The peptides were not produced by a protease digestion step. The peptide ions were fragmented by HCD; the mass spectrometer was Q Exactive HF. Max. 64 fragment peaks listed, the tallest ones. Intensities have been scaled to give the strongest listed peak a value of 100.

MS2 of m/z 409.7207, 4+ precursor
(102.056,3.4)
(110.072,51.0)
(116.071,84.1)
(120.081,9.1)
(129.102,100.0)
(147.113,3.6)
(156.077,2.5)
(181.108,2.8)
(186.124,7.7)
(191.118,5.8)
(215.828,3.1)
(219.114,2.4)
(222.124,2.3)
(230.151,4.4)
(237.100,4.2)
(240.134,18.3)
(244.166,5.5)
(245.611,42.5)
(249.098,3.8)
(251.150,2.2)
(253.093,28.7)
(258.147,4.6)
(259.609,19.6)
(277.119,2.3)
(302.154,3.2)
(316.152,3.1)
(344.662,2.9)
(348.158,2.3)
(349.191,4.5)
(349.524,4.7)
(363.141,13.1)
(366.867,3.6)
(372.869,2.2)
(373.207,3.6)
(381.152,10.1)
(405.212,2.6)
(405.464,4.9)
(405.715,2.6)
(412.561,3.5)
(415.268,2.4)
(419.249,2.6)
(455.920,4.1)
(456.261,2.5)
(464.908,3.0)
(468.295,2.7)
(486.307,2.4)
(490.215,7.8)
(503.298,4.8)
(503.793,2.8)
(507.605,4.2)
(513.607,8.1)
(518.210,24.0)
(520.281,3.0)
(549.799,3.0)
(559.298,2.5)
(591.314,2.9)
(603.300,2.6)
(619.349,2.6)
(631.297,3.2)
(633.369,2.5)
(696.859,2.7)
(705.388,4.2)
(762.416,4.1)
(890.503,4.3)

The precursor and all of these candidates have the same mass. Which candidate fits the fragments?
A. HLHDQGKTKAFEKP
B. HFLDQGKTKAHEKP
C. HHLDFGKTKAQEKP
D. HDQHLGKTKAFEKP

D. b and y ions matched: 15 for A, 6 for B, 6 for C and 19 for D.

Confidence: almost certain
What each peak is:
102.056: imm. E
110.072: imm. H
116.071: y1
120.081: imm. F
186.124: internal GK
191.118: internal AF-CO
219.114: internal AF
230.151: internal KT
240.134: internal EK-H2O
244.166: y2
251.150: internal HL
253.093: b2
258.147: internal EK
259.609: b4^2+
277.119: internal FE
316.152: b5^2+
344.662: b6^2+
348.158: internal AFE
349.191: b9^3+
349.524: b9^3+ 13C
363.141: b3-H2O
372.869: b10^3+
373.207: y3
381.152: b3
405.212: internal FEK
405.464: precursor-NH3^4+
405.715: precursor-NH3^4+ 13C
415.268: internal GKTK
419.249: y11^3+
464.908: b12^3+
490.215: a4
503.298: y9^2+
507.605: b13^3+
518.210: b4
520.281: y4
549.799: b10-H2O^2+
591.314: y5
603.300: a5
619.349: y11-H2O^2+
631.297: b5
696.859: b12^2+